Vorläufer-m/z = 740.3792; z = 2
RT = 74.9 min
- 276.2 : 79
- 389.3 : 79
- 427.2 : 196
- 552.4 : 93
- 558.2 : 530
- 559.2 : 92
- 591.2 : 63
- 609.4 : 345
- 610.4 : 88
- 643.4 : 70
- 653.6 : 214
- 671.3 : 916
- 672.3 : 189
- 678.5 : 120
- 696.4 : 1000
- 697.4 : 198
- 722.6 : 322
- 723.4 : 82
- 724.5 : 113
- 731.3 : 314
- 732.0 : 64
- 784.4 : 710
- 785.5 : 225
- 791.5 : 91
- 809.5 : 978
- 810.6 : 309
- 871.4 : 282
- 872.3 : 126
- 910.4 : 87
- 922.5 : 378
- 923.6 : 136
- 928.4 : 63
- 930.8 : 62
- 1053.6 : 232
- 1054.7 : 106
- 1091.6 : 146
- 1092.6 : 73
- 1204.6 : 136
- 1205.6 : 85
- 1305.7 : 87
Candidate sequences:
  (pyro)-QTDVMIISGYLTR - 0.99
Modifications: cyclisation to pyroglutamate on the N-terminus
Calculated mass: 1478.7439 Da
Precursor mass error: -0.0 ppm
Share of listed intensity explained: 90%
Bonds covered: 9 of 12
Ions assigned: 696.4 (y6), 809.5 (y7), 671.3 (b6), 784.4 (b7), 558.2 (b5), 922.5 (y8), 609.4 (y5), 731.3 (p-H2O 2+), 810.6 (y7 iso1), 871.4 (b8), 1053.6 (y9), 785.5 (b7 iso1), 697.4 (y6 iso1), 427.2 (b4), 672.3 (b6 iso1), 1091.6 (b10), 923.6 (y8 iso1), 1204.6 (b11), 872.3 (b8 iso1), 1054.7 (y9 iso1), 552.4 (y4), 559.2 (b5 iso1), 791.5 (y7-H2O), 610.4 (y5 iso1), 1305.7 (b12), 910.4 (b9-H2O), 1205.6 (b11 iso1), 276.2 (y2), 389.3 (y3), 1092.6 (b10 iso1), 643.4 (a6), 591.2 (y5-H2O), 928.4 (b9)

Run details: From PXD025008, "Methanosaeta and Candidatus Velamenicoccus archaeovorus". Experimental condition: run type: fraction series; organism: Methanosaeta and Candidatus Velamenicoccus archaeovorus (enrichment culture); material: cells; medium: methanogenic medium with limonene as carbon source; fraction: gel slice 10. The protease here was trypsin. Instrument = LTQ Orbitrap Velos; fragmentation = CID. Fragment m/z values are accurate only to about 0.5.